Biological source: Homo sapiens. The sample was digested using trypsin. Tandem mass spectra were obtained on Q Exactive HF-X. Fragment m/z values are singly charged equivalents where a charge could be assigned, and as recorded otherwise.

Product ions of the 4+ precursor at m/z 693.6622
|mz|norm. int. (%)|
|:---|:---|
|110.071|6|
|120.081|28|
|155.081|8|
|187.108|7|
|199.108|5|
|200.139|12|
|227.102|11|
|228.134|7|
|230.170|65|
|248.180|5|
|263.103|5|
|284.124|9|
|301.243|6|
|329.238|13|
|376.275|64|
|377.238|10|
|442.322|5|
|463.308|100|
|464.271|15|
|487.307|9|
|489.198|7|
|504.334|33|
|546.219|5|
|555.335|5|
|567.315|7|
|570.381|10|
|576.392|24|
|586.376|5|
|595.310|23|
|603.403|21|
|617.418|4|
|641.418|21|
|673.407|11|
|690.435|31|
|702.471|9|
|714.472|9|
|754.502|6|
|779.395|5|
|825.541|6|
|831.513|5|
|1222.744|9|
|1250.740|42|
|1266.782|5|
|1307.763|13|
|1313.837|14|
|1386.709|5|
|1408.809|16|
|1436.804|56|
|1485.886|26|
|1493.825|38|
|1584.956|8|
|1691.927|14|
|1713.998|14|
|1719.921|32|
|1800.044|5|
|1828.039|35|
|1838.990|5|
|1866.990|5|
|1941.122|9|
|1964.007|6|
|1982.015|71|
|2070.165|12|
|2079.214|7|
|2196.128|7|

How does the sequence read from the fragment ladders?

The neutral mass is 2770.620 Da for the 4+ precursor at m/z 693.6622.

y series, read from the C-terminus, beginning at water plus a proton (19.018):
y1 376.275: +357.257 = K(+229.16)
y2 504.334: +128.059 = Q
y3 603.403: +99.069 = V
y4 702.471: +99.068 = V
y5 831.513: +129.042 = E
Remaining mass between the last y ion and MH+: 1940.11 = residues not identified by this step

b series (read from the N-terminus; start 1.007, a proton):
b1 329.238: +328.231 = V with the terminal +229.16
b2 442.322: +113.084 = L/I
b3 570.381: +128.059 = Q
b4 641.418: +71.037 = A
b5 754.502: +113.084 = L/I
b6 825.541: +71.039 = A
b8 1313.837: +488.296 = a gap, perhaps K(+229.16) + M
b10 1485.886: +172.049 = a gap, perhaps D + G
b11 1584.956: +99.070 = V
b12 1713.998: +129.042 = E
b13 1828.039: +114.041 = N
b14 1941.122: +113.083 = L/I
b15 2070.165: +129.043 = E

Combined: (tmt)-VLQALA[gap 488.296][gap 172.049]VENLEVVQK(tmt). These steps give only the mass of each gap. Leu and Ile weigh the same, so both are written L.

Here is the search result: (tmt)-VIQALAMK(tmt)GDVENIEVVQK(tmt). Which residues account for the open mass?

- MK(tmt): calculated 488.298, observed 488.296
- GD: calculated 172.048, observed 172.049
The peptide's calculated mass is 2770.624 Da.

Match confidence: 99%
Annotated peaks: 230.170 is cleaved tag, 301.243 is a1, 329.238 is b1, 376.275 is y1, 442.322 is b2, 487.307 is y2-17, 504.334 is y2, 570.381 is b3, 586.376 is y3-17, 603.403 is y3, 641.418 is b4, 702.471 is y4, 754.502 is b5, 825.541 is b6, 831.513 is y5, 1313.837 is b8, 1485.886 is b10, 1584.956 is b11, 1713.998 is b12, 1800.044 is a13, 1828.039 is b13, 1941.122 is b14, 2070.165 is b15